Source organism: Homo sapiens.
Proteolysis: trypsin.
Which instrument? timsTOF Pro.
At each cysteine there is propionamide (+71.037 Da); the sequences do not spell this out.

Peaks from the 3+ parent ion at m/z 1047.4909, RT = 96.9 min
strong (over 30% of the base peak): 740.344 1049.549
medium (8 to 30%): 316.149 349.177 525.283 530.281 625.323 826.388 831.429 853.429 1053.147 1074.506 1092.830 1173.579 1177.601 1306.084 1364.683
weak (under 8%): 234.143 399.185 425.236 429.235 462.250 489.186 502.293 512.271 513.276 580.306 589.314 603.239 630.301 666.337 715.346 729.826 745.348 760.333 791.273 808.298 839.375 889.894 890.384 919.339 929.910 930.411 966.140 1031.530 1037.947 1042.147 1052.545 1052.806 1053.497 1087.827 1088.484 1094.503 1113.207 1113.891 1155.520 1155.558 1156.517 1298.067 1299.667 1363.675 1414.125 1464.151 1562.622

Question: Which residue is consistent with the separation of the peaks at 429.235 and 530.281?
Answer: Observed difference: 101.046. Matching residue: threonine (T). Residue mass: 101.048.

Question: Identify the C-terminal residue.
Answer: The residue is lysine (K).

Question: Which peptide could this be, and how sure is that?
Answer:
  TIVDTPGFGDAVDNSNCWQPVIDYIDSK: secure

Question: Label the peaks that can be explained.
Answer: y2 (234.143) | y3 (349.177) | y4 (462.250) | y5 (625.323) | y6 (740.344) | y7 (853.429) | y9 (1049.549) | y9++ (525.283) | y10 (1177.601) | y10++ (589.314) | y11 (1363.675) | y13++ (826.388) | y20++ (1155.520) | y23++ (1306.084) | y25++ (1414.125) | b4 (429.235) | b5 (530.281) | b8 (831.429) | b11 (1074.506) | b12 (1173.579) | y9-H2O (1031.530) | y10-H2O++ (580.306) | b5-H2O (512.271) | b7-H2O (666.337) | b12-H2O (1155.558) | int. VDT (316.149) | int. PVID (425.236)

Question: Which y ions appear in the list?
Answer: y2, y3, y4, y5, y6, y7, y9, y10, y11, y13, y20, y23 and y25.